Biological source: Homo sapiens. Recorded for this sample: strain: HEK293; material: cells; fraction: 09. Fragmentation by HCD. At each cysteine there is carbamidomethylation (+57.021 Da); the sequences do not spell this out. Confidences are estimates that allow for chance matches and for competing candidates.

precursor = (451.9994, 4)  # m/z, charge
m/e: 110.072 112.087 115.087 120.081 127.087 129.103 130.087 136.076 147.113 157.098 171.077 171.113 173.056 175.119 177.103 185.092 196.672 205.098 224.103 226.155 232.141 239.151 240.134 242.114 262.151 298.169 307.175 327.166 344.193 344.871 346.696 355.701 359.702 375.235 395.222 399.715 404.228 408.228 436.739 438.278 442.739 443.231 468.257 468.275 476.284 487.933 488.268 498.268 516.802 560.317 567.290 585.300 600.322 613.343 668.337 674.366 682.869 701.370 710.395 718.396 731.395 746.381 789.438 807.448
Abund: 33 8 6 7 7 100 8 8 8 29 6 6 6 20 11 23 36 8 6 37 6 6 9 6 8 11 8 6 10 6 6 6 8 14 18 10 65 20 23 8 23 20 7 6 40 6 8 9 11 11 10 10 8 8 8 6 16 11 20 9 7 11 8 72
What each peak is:
110.07 → immonium H
112.09 → immonium R-NH3
157.10 → int SP-CO
175.12 → y1
185.09 → int SP
224.10 → int SPG-H2O
226.16 → int PK
239.15 → b2-H2O
240.13 → b2-NH3
242.11 → int SPG
262.15 → y2
298.17 → y5-H2O++
307.18 → y5++
327.17 → b3-NH3
344.19 → b3
344.87 → y9+++
346.70 → y6-H2O++
355.70 → y6++
375.24 → y3
395.22 → y7-H2O++
404.23 → y7++
468.28 → y8++
476.28 → y4
487.93 → y14+++
488.27 → y14+++ isotope
498.27 → b5
516.80 → y9++
560.32 → y10++
567.29 → b6-H2O
585.30 → b6
613.34 → y5
668.34 → b7-H2O
682.87 → y13++
710.40 → y6
731.40 → y14++
789.44 → y7-H2O
807.45 → y7
Match: KQSPGSTSPKPPHTLSR
Assignment confidence: 99%
Modifications: none | Calculated monoisotopic mass: 1803.9591 Da | Matched intensity: 60% | Backbone bonds with an ion: 14 of 16